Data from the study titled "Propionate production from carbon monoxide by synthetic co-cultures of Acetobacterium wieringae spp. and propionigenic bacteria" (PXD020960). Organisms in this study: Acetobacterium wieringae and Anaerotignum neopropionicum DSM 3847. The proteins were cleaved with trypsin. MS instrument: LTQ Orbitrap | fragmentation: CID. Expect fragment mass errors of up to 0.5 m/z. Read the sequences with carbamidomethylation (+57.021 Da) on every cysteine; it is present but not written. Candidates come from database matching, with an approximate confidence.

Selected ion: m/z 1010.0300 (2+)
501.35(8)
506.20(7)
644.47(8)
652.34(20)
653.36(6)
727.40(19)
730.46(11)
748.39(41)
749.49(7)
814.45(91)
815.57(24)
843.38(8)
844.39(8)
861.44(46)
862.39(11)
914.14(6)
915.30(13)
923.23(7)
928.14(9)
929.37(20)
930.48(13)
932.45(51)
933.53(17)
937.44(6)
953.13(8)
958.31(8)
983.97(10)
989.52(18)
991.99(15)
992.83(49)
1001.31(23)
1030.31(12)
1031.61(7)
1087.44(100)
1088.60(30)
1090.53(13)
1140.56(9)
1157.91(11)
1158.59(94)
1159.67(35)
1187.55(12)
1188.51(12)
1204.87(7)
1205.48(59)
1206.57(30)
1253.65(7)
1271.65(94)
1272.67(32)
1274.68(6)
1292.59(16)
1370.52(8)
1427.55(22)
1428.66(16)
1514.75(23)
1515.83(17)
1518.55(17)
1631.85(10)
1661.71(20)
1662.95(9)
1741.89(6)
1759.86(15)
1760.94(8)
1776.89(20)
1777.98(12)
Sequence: NKDFSGVIAGTDSPELQLK (99%)
Modified residues: none
Formula: C88H143N23O31
Theoretical neutral mass: 2018.0320 Da
Explained intensity: 81%
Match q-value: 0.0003
Source protein: Copper amine oxidase-like N-terminal domain-containing protein (CLNEO_01590, A0A136WHZ4)
Species: Anaerotignum neopropionicum
Measured neutral mass: 2018.045 Da
Order not shown by the fragments: S5-V7, P14-E15
What each peak is:
- y4+, 501.35
- y6+, 727.40
- b7-H2O+, 730.46
- b7+, 748.39
- b7+ M+1, 749.49
- y7+, 814.45
- y7+ M+1, 815.57
- b8-H2O+, 843.38
- b8+, 861.44
- b8+ M+1, 862.39
- y8+, 929.37
- y8+ M+1, 930.48
- b9+, 932.45
- b9+ M+1, 933.53
- b18++, 937.44
- y18++, 953.13
- b10+, 989.52
- precursor-H2O++, 1001.31
- y10+, 1087.44
- y10+ M+1, 1088.60
- b11+, 1090.53
- y11-H2O+, 1140.56
- y11+, 1158.59
- y11+ M+1, 1159.67
- b12-H2O+, 1187.55
- b12-NH3+, 1188.51
- b12+, 1205.48
- b12+ M+1, 1206.57
- y12-H2O+, 1253.65
- y12+, 1271.65
- y12+ M+1, 1272.67
- b13-H2O+, 1274.68
- b13+, 1292.59
- y15+, 1514.75
- y15+ M+1, 1515.83
- b15+, 1518.55
- b16+, 1631.85
- y16+, 1661.71
- b17-H2O+, 1741.89
- b17+, 1759.86
- b17+ M+1, 1760.94
- y17+, 1776.89
- y17+ M+1, 1777.98